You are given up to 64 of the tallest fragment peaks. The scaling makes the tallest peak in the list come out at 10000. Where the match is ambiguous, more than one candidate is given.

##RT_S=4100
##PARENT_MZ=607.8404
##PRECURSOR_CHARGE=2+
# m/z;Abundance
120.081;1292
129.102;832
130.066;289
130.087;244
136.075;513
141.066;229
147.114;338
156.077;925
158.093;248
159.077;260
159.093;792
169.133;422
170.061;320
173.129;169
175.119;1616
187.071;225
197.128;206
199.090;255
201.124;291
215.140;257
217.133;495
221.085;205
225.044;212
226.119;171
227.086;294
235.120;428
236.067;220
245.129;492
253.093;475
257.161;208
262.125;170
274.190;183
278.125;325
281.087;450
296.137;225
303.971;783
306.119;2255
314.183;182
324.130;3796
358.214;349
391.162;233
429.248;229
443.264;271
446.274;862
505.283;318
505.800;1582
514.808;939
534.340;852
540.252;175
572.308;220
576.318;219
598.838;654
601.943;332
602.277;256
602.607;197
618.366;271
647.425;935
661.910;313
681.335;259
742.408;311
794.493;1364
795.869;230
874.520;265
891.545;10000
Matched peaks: 175.12 [y_1]; 534.34 [y_4]; 647.43 [y_5]; 794.49 [y_6]; 891.55 [y_7]; 446.27 [y_7++]; 514.81 [y_8++]; 187.07 [b_2]; 324.13 [b_3]; 681.34 [b_6]; 158.09 [y_1-NH3]; 874.52 [y_7-NH3]; 306.12 [b_3-H2O]; 159.08 [a_2]; 296.14 [a_3]; 598.84 [precursor-H2O++]; 217.13 [internal-PF-CO]; 235.12 [internal-HP]; 245.13 [internal-PF]; 253.09 [internal-DH]; 358.21 [internal-PFL]; 505.28 [internal-PFLF]; 120.08 [immonium F]
Possible identities:
  ADHPFLFVIR [0.98]
Mods: none | Theoretical neutral mass: 1213.6608 Da | Mass error: +4.5 ppm | Matched intensity: 67% | Bond coverage: 6 of 9 | Species: Homo sapiens | Measured neutral mass: 1213.666 Da | Order not fixed by the main ion series: A1-D2, F7-I9

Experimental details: Derived from Homo sapiens. Experimental condition: run type: blank. The enzyme used for digestion was trypsin. Instrument: Q Exactive HF (fragmentation by HCD).